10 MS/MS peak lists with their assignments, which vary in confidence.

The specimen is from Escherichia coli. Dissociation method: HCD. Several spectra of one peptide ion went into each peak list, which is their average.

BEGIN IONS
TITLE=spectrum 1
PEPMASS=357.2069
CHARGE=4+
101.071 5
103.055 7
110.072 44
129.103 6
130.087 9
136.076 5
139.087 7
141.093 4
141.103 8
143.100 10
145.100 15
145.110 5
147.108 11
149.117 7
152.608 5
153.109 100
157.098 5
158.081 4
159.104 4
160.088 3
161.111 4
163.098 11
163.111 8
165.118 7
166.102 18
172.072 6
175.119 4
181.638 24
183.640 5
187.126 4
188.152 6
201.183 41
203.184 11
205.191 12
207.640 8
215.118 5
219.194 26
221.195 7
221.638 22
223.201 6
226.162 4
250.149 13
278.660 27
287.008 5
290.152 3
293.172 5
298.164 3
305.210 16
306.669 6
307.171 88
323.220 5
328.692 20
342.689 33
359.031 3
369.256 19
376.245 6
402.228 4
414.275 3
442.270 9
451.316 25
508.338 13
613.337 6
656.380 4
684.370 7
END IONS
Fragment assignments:
- 110.07: Imm-H
- 172.07: internal GGG
- 221.64: b1++
- 226.16: y1++
- 250.15: b2++
- 278.66: b3++
- 298.16: b4-H2O++
- 305.21: intact tag
- 307.17: b4++
- 342.69: b5++
- 414.28: a1
- 442.27: b1
- 451.32: y1
- 508.34: y2
- 613.34: b4
- 656.38: a5
- 684.37: b5
Proposed sequence: [iTRAQ8plex]-HGGGAFSGK[iTRAQ8plex]
Match confidence: secure
Formula: C49[13C]14H100N18[15N]2O17

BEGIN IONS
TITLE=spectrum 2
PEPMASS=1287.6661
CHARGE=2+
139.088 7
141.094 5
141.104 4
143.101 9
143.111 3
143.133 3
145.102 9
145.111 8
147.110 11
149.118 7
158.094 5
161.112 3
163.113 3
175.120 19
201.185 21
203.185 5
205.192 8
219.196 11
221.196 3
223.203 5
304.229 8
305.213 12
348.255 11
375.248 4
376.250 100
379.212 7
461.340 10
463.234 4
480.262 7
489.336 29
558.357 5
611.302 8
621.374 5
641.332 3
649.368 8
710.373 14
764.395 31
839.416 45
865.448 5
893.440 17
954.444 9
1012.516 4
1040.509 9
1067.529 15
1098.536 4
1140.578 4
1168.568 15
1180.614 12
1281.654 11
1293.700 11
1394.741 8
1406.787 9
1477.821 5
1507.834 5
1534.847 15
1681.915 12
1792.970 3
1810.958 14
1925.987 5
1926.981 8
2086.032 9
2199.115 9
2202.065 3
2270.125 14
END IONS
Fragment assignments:
- 158.09: y1-NH3
- 175.12: y1
- 305.21: intact tag
- 348.26: a1
- 376.25: b1
- 379.21: y3
- 461.34: a2
- 463.23: y4-NH3
- 480.26: y4
- 489.34: b2
- 611.30: y5
- 621.37: a3
- 649.37: b3
- 710.37: y6
- 764.40: b4
- 839.42: y7
- 865.45: a5
- 893.44: b5
- 954.44: y8
- 1012.52: a6
- 1040.51: b6
- 1067.53: y9
- 1140.58: a8
- 1168.57: b8
- 1180.61: y10
- 1281.65: b9
- 1293.70: y11
- 1394.74: b10
- 1406.79: y12
- 1477.82: y13
- 1507.83: b11
- 1534.85: y14
- 1681.92: y15
- 1810.96: y16
- 1925.99: y17
- 1926.98: y17 M+1
- 2086.03: y18
- 2199.12: y19
Proposed sequence: [iTRAQ8plex]-ALC[Carbamidomethyl]DEFGALLIIDEVMTGFR
Match confidence: secure
Formula: C108[13C]7H184N27[15N]O34S2

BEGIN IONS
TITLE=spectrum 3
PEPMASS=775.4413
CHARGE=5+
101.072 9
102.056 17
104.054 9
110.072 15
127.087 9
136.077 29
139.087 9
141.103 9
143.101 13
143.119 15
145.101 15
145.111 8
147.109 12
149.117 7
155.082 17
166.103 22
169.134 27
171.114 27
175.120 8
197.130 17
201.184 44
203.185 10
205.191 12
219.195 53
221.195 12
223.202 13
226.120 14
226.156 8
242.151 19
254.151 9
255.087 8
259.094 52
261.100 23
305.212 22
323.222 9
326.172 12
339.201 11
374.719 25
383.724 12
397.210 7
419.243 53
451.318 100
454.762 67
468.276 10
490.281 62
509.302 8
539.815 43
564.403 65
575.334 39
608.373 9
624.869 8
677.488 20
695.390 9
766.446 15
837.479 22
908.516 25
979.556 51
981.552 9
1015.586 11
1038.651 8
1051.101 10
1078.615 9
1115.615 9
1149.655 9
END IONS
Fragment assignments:
- 102.06: Imm-E
- 226.12: internal AGP
- 242.15: internal AAV
- 254.15: internal GPV
- 305.21: intact tag
- 326.17: internal PVE
- 397.21: internal PVEA
- 451.32: y1
- 509.30: b2
- 564.40: y2
- 608.37: b3
- 677.49: y3
- 766.45: b5
- 837.48: b6
- 908.52: b7
- 979.56: b8
- 1015.59: y12++
- 1038.65: y6
- 1051.10: y13++
- 1078.62: b9
- 1115.62: y14++
- 1149.66: b10
Proposed sequence: [iTRAQ8plex]-FGVSAAAAVAVAAGPVEAAEEK[iTRAQ8plex]TEFDVILK[iTRAQ8plex]
Match confidence: secure
Formula: C155[13C]21H286N41[15N]3O52

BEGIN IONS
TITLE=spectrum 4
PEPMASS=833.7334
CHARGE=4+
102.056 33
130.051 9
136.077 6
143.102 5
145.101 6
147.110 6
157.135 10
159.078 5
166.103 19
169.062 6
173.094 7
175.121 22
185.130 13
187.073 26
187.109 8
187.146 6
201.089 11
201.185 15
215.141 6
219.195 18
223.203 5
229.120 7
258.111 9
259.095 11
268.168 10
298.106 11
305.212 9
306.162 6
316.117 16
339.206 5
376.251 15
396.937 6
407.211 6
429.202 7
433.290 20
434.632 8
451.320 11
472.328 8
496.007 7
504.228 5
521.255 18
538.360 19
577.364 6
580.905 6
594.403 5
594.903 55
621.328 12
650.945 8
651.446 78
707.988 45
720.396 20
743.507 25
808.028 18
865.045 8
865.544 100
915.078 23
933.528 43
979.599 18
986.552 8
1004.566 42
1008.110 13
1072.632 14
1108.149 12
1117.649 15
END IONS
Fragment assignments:
- 102.06: Imm-E
- 145.10: internal AT-CO
- 157.14: internal IA-CO
- 159.08: internal EG-CO
- 169.06: internal EG-H2O
- 173.09: internal AT
- 175.12: y1
- 185.13: internal IA
- 187.07: internal EG
- 187.15: internal TL-CO
- 201.09: internal AE
- 215.14: internal TL
- 229.12: internal VE
- 258.11: internal GEA
- 298.11: internal AED-H2O
- 305.21: intact tag
- 306.16: y2
- 316.12: internal AED
- 376.25: b1
- 407.21: y3
- 429.20: internal IAED
- 433.29: b3++
- 504.23: y4-NH3
- 521.26: y4
- 538.36: b5++
- 594.90: b6++
- 651.45: b7++
- 707.99: b8++
- 743.51: b9++
- 808.03: b10++
- 915.08: b12++
- 933.53: y8
- 979.60: b13++
- 986.55: y9-H2O
- 1004.57: y9
- 1008.11: b14++
- 1072.63: b15++
- 1108.15: b16++
- 1117.65: y10
Proposed sequence: [iTRAQ8plex]-AGK[iTRAQ8plex]PLLIIAEDVEGEALATLVVNTMR
Match confidence: secure
Formula: C134[13C]14H255N37[15N]2O44S

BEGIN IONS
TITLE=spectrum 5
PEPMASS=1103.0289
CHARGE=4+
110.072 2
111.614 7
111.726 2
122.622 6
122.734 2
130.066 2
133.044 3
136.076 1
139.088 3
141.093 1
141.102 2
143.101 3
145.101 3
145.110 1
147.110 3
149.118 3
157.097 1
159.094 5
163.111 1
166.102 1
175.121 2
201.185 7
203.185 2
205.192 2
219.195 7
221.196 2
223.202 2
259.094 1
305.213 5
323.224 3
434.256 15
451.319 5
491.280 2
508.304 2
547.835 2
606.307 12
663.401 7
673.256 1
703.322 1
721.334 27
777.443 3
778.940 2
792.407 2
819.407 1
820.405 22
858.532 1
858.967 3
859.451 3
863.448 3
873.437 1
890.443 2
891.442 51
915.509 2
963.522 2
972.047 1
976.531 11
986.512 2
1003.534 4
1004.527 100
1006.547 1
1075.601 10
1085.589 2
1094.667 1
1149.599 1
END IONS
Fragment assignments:
- 133.04: Imm-C(cam)
- 136.08: Imm-Y
- 159.09: Imm-W
- 305.21: intact tag
- 434.26: b1
- 451.32: y1
- 547.84: b4++
- 663.40: y3
- 777.44: y4
- 778.94: b8++
- 858.97: b9++
- 915.51: b10++
- 963.52: y5
- 972.05: b11++
- 1094.67: b4
- 1149.60: y6
Proposed sequence: [iTRAQ8plex]-EK[iTRAQ8plex]LDGLYEC[Carbamidomethyl]ILC[Carbamidomethyl]AC[Carbamidomethyl]C[Carbamidomethyl]STSC[Carbamidomethyl]PSFWWNPDK[iTRAQ8plex]
Match confidence: probable
Formula: C172[13C]21H294N47[15N]3O57S5

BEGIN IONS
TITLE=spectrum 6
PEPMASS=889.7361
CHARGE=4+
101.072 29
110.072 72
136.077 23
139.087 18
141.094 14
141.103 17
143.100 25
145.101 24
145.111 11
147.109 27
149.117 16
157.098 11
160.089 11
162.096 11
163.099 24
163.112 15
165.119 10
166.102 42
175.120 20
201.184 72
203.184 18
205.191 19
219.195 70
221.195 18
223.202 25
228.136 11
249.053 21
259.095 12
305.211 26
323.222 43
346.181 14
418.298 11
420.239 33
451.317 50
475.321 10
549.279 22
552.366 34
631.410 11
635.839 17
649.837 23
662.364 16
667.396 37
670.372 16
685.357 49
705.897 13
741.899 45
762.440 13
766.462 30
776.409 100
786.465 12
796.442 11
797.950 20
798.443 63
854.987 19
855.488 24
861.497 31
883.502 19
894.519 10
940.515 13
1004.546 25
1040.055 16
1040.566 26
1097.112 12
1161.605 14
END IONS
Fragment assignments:
- 101.07: Imm-Q
- 110.07: Imm-H
- 305.21: intact tag
- 451.32: y1
- 475.32: b2
- 552.37: y2
- 631.41: b4
- 649.84: b11++
- 667.40: y3
- 685.36: b12++
- 741.90: b13++
- 766.46: y4
- 798.44: b14++
- 854.99: b15++
- 855.49: b15++ M+1
- 883.50: b16++
- 894.52: y5
- 940.52: b17++
- 1004.55: b18++
- 1040.06: b19++
- 1040.57: b19++ M+1
- 1161.61: b10
Proposed sequence: [iTRAQ8plex]-GLGVSGEAEGHALLLGNQALLNDQQVDTK[iTRAQ8plex]
Match confidence: secure
Formula: C139[13C]14H255N43[15N]2O51

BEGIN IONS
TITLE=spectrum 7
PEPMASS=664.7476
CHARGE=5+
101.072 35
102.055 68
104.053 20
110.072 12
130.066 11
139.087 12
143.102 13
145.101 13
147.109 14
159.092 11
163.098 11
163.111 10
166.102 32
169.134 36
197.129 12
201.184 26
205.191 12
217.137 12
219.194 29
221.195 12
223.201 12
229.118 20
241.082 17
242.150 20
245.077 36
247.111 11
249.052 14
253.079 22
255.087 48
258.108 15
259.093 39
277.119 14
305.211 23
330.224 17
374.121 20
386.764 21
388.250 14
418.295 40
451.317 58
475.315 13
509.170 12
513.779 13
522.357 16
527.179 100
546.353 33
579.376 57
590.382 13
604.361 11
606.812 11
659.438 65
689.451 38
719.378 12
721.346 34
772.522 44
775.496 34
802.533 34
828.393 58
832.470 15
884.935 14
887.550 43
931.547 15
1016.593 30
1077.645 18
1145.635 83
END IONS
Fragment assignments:
- 101.07: Imm-Q
- 102.06: Imm-E
- 104.05: Imm-M
- 110.07: Imm-H
- 305.21: intact tag
- 388.25: y5++
- 418.30: b1
- 451.32: y1
- 513.78: b7++
- 522.36: y2
- 579.38: y3
- 606.81: b9++
- 721.35: b11++
- 775.50: y5
- 828.39: b13++
- 884.94: b14++
Proposed sequence: [iTRAQ8plex]-IIN[Deamidated]GGEHADNN[Deamidated]VDIQEFMIQPVGAK[iTRAQ8plex]
Match confidence: uncertain
Runners-up: [iTRAQ8plex]-IIN[Deamidated]GGEHADN[Deamidated]NVDIQEFMIQPVGAK[iTRAQ8plex] - uncertain
The site of the modification is ambiguous.

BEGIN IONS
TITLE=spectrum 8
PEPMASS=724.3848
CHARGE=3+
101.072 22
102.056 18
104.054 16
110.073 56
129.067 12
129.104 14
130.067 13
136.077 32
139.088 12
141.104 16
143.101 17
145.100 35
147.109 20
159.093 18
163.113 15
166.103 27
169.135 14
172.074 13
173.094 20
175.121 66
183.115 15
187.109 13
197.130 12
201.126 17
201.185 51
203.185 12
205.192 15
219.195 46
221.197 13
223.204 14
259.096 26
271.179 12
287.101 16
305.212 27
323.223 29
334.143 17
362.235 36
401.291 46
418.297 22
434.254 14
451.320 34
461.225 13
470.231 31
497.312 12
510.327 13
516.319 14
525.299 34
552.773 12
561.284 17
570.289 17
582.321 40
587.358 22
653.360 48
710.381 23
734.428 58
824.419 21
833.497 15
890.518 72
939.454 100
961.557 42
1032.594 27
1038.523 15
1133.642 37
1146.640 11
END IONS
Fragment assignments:
- 101.07: internal GA-CO
- 129.07: internal GA
- 136.08: Imm-Y
- 145.10: internal TA-CO
- 172.07: internal GN
- 173.09: internal TA
- 175.12: y1
- 183.12: internal VT-H2O
- 201.13: internal VT
- 271.18: y2-NH3
- 287.10: internal GND
- 305.21: intact tag
- 334.14: internal FAD
- 362.24: b1
- 401.29: y3
- 497.31: a2
- 516.32: y4
- 525.30: b2
- 582.32: b3
- 587.36: y5
- 653.36: b4
- 710.38: b5
- 734.43: y6
- 824.42: b6
- 833.50: y7
- 890.52: y8
- 939.45: b7
- 961.56: y9
- 1032.59: y10
- 1038.52: b8
- 1133.64: y11
Proposed sequence: [iTRAQ8plex]-GYGAGNDVTAAGVFADLLR
Match confidence: secure
Formula: C89[13C]7H151N26[15N]O30

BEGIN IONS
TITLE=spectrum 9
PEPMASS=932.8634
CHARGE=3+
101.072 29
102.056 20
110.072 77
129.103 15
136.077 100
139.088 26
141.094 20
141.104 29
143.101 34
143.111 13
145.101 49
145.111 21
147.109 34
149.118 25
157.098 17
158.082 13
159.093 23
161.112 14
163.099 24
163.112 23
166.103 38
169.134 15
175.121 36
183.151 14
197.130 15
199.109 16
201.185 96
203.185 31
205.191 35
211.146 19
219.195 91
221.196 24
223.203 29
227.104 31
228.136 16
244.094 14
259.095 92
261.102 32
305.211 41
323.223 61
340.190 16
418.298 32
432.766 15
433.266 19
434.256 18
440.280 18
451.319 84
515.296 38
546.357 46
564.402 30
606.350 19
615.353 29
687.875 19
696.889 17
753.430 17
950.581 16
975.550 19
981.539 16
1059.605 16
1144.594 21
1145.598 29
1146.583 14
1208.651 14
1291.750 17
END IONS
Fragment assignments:
- 101.07: Imm-Q
- 136.08: Imm-Y
- 305.21: intact tag
- 418.30: b1
- 451.32: y1
- 546.36: b3
- 564.40: y2
- 950.58: y6
- 1059.61: b8
Proposed sequence: [iTRAQ8plex]-IGAPPGYVGFDQGGLLTDAVIK[iTRAQ8plex]
Match confidence: probable
Formula: C115[13C]14H206N30[15N]2O36

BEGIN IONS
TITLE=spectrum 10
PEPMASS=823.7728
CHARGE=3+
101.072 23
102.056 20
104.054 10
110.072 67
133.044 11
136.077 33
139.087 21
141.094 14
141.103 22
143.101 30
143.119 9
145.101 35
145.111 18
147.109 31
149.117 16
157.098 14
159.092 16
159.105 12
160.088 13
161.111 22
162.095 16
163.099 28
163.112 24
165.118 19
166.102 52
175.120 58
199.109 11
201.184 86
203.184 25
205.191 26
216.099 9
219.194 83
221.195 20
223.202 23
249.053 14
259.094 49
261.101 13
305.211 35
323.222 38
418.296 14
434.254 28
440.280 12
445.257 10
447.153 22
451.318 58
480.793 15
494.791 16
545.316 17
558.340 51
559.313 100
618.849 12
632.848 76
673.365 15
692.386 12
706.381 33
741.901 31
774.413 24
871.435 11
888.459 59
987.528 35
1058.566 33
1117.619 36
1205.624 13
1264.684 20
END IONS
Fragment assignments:
- 101.07: Imm-Q
- 102.06: Imm-E
- 175.12: y1
- 305.21: intact tag
- 434.25: b1
- 445.26: b5++
- 494.79: b6++
- 558.34: y5
- 559.31: b7++
- 632.85: b8++
- 673.37: y6
- 706.38: b9++
- 741.90: b10++
- 774.41: y7
- 871.44: y8-NH3
- 888.46: y8
- 987.53: y9
- 1058.57: y10
- 1117.62: b7
- 1205.62: y11
- 1264.68: b8
Proposed sequence: [iTRAQ8plex]-ERIEGVEFFAVNTDAQALR
Match confidence: secure
Formula: C102[13C]7H173N30[15N]O34